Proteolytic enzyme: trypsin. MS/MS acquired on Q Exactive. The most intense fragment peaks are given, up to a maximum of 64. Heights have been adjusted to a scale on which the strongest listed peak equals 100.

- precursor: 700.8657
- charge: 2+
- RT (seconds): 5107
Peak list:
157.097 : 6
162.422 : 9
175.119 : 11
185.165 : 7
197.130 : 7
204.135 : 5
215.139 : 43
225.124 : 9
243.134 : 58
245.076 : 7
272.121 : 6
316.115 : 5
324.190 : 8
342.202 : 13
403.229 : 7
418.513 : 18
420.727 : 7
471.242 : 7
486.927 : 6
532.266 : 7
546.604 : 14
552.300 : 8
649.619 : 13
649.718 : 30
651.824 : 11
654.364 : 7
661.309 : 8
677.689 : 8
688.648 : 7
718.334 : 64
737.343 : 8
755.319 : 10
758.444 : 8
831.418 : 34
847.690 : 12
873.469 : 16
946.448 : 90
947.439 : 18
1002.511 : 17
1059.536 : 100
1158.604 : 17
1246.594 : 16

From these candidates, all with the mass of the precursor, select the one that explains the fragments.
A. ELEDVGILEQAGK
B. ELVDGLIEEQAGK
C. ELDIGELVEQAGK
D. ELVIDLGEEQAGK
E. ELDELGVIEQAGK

Choose D, ELVIDLGEEQAGK. b and y ions with a match: 6 for A, 8 for B, 7 for C, 11 for D and 5 for E.

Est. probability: 99%
Explained peaks: 204.135 = y2, 215.139 = a2, 225.124 = b2-H2O, 243.134 = b2, 316.115 = int. GEE, 324.190 = b3-H2O, 342.202 = b3, 403.229 = y4, 532.266 = y5, 552.300 = b5-H2O, 661.309 = y6, 718.334 = y7, 831.418 = y8, 946.448 = y9, 1059.536 = y10, 1158.604 = y11
Probably co-isolated: GVDEEDELEVLR/2 at m/z 701.84, with 157.097 = b2, 175.119 = y1, 272.121 = b3, 758.444 = y6, 873.469 = y7, 1002.511 = y8